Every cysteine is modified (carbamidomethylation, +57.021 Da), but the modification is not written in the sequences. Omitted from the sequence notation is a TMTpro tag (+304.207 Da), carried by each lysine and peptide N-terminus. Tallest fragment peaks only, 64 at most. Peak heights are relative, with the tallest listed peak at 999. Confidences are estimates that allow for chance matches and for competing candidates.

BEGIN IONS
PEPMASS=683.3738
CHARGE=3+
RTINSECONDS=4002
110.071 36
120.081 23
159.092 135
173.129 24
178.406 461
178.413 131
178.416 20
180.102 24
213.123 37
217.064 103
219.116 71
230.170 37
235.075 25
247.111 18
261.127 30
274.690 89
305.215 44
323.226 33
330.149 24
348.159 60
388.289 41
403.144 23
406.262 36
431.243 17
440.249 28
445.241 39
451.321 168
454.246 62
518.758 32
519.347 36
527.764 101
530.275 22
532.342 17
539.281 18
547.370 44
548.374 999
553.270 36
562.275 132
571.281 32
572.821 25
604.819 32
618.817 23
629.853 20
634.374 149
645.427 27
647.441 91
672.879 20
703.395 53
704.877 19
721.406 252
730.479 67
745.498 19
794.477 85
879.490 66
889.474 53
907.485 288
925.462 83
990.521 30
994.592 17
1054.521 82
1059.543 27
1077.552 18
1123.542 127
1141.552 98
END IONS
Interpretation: TIDSWM(ox)SIM(ox)VPK
Conf.: 0.99
Monoisotopic mass: 2047.0979 Da | Mass error: +0.8 ppm | Bond coverage: 11 of 11 | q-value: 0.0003 | Protein: Glia-derived nexin (SERPINE2, P07093) | Species: Homo sapiens | Observed mass: 2047.100 Da | Order not fixed by the main ion series: none
Fragment annotation: 548.374: y2; 907.485: b5; 721.406: b4; 451.321: y1; 634.374: b3; 159.092: immonium W; 1123.542: b7-18; 217.064: internal M(ox)S-18; 1141.552: b7; 647.441: y3; 274.690: y2^2; 794.477: y4; 1054.521: b6; 219.116: internal M(ox)V-28; 730.479: y4-64; 879.490: a5; 348.159: internal M(ox)SI; 703.395: b4-18; 889.474: b5-18; 305.215: whole tag; 519.347: b2; 406.262: b1; 990.521: b6-64; 261.127: internal IM(ox); 235.075: internal M(ox)S; 330.149: internal M(ox)SI-18; 1077.552: b7-64; 247.111: internal M(ox)V; 994.592: y6

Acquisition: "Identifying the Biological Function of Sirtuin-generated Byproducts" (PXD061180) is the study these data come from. Organism: Homo sapiens. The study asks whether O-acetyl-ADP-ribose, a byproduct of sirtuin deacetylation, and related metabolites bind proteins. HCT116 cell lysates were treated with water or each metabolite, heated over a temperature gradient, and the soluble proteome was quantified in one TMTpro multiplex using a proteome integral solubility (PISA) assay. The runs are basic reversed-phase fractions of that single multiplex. The protein sample was treated with trypsin for digestion. Acquired on Orbitrap Fusion Lumos with HCD.